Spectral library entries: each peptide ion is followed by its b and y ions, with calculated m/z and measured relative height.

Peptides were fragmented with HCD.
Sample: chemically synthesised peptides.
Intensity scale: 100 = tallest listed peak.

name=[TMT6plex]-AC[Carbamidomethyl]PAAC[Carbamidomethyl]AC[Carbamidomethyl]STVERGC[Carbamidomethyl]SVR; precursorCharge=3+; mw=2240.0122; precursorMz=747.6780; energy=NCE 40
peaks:
"175.119","100" y1
"461.238","93" b2
"700.365","64" b5
"629.328","53" b4
"301.207","42" b1
"890.898","38" y16++
"578.271","33" y5
"970.913","31" y17++
"860.396","24" b6
"931.433","23" b7
"367.690","16" y6++
"832.381","16" b13++
"1033.958","16" b17++
"771.335","9" y13++
"806.853","9" y14++
"734.373","8" y6
"842.372","7" y15++
"984.423","7" b16++
"274.187","6" y2
"361.219","6" y3
"575.785","6" y10++
"691.319","6" y12++
"860.892","5" b14++
"521.250","4" y4
"940.907","4" b15++
"1507.654","4" b12
"432.211","3" y7++
"655.801","3" y11++

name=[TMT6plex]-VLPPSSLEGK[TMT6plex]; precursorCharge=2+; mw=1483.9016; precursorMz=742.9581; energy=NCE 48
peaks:
"329.239","100" b1
"433.297","30" y2
"442.323","24" b2
"562.340","13" y3
"376.276","9" y1
"946.541","9" y7
"1043.593","7" y8
"762.456","6" y5
"849.488","6" y6
"675.424","5" y4
"522.300","2" y8++
"539.375","1" b3

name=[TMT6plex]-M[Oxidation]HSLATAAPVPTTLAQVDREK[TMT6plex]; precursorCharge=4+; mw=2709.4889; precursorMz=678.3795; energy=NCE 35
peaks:
"743.925","100" y11++
"841.986","36" y13++
"301.152","22" b3++
"393.212","22" b5++
"357.694","16" b4++
"443.736","14" b6++
"644.875","11" y9++
"695.399","11" y10++
"1486.843","10" y11
"479.255","9" b7++
"661.419","8" y3
"376.276","7" y1
"601.297","7" b3
"793.459","7" y12++
"514.265","6" b2
"714.381","6" b4
"877.504","6" y14++
"257.636","5" b2++
"331.213","5" y3++
"514.773","5" b8++
"537.809","5" y7++
"785.418","5" b5
"1028.540","5" b8
"1074.610","5" y7
"594.351","4" y8++
"875.515","4" y5
"496.286","3" y11+++
"957.503","3" b7
"1003.573","3" y6
"505.318","2" y2
"776.446","2" y4
"886.465","2" b6
"913.023","2" y15++
"963.547","2" y16++
"1187.695","2" y8
"1288.742","2" y9
"1389.790","2" y10
"377.206","1" b1
"502.290","1" y6++

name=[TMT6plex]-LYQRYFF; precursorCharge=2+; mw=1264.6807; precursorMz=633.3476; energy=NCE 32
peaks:
"395.742","100" b4++
"923.441","87" y6
"343.254","79" b1
"550.808","79" b6++
"506.318","65" b2
"313.155","44" y2
"477.274","42" b5++
"166.086","30" y1
"760.378","18" y5
"632.319","14" y4
"1100.609","10" b6
"790.477","7" b4

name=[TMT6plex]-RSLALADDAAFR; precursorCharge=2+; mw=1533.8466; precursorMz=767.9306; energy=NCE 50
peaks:
"175.119","100" y1
"464.262","41" y4
"536.303","24" b8++
"386.271","14" b1
"478.790","13" b7++
"1071.600","12" b8
"579.289","11" y5
"657.424","10" b4
"956.573","10" b7
"322.187","9" y2
"393.224","6" y3
"586.387","5" b3
"770.509","5" b5
"421.276","4" b6++
"473.303","3" b2
"878.437","2" y8

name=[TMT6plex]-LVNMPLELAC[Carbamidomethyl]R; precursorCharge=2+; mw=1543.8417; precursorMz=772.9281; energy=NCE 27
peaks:
"343.254","100" b1
"442.323","78" b2
"687.406","69" b4
"858.450","69" y7
"519.271","52" y4
"1202.602","47" y10
"1103.534","42" y9
"1026.586","40" b7
"556.366","39" b3
"175.119","37" y1
"989.491","19" y8
"1139.670","16" b8
"1210.707","14" b9
"1370.737","13" b10
"897.543","10" b6
"406.187","8" y3
"335.150","6" y2

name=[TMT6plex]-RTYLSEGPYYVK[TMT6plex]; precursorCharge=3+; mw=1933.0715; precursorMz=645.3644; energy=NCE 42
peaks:
"376.276","100" y1
"475.344","77" y2
"638.407","54" y3
"518.785","42" b7++
"490.274","25" b6++
"567.311","25" b8++
"801.471","19" y4
"1036.562","19" b7
"425.753","13" b5++
"979.541","11" b6
"648.843","10" b9++
"386.271","8" b1
"325.695","7" b3++
"382.237","6" b4++
"244.163","5" b2++
"898.524","5" y5
"650.382","4" b3
"763.466","4" b4
"850.498","4" b5
"955.545","4" y6
"193.639","3" b1++
"487.319","2" b2
"730.375","2" b10++
"1296.679","2" b9
"449.765","1" y5++

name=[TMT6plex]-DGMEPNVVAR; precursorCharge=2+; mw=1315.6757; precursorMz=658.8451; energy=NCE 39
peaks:
"662.302","100" b4
"655.389","81" y6
"175.119","77" y1
"972.493","75" y9
"345.197","56" b1
"873.397","54" b6
"533.259","29" b3
"402.219","16" b2
"246.156","12" y2
"328.198","9" y6++
"1071.534","9" b8
"1142.571","9" b9
"444.293","6" y4
"784.431","6" y7
"915.472","4" y8
"759.354","3" b5
"558.336","2" y5